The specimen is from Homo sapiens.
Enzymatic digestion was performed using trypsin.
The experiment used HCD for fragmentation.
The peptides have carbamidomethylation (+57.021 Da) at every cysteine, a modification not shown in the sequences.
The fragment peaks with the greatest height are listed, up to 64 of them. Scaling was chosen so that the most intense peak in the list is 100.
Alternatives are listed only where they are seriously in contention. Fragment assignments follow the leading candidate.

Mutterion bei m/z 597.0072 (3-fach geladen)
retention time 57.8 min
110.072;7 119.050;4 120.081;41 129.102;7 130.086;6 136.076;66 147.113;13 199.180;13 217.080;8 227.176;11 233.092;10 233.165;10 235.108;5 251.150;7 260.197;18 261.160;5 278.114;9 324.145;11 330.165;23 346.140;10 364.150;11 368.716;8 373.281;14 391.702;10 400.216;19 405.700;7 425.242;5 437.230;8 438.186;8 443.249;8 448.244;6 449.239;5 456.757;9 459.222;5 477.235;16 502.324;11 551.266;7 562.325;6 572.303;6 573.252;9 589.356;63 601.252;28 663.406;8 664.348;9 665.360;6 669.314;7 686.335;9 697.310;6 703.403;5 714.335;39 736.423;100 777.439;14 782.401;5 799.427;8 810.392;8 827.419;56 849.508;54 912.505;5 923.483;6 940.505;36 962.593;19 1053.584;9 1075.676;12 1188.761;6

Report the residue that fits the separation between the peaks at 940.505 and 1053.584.
Spacing 113.079 -> leucine or isoleucine (L/I), residue mass 113.084.

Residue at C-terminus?
K (lysine).

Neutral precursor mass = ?
The expression (m/z − 1.00728) × 3 evaluates to 1788.000 Da.

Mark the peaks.
147.113	y1
260.197	y2
373.281	y3
502.324	y4
589.356	y5
736.423	y6
368.716	y6++
849.508	y7
962.593	y8
1075.676	y9
1188.761	y10
278.114	b2
601.252	b4
714.335	b5
827.419	b6
940.505	b7
1053.584	b8
129.102	y1-H2O
130.086	y1-NH3
697.310	b5-NH3
810.392	b6-NH3
405.700	b6-NH3++
923.483	b7-NH3
799.427	a6
912.505	a7
199.180	int(IL-CO)
217.080	int(SE)
227.176	int(IL)
233.165	int(LF-CO)
235.108	int(FS)
251.150	int(HI)
261.160	int(LF)
324.145	int(WH)
330.165	int(SEL)
346.140	int(FSE-H2O)
364.150	int(FSE)
437.230	int(WHI)
438.186	int(NWH)
443.249	int(SELL)
477.235	int(LFSE)
110.072	Imm-H
120.081	Imm-F
136.076	Imm-Y

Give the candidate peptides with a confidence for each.
YNWHILLLFSELLK, probability 99%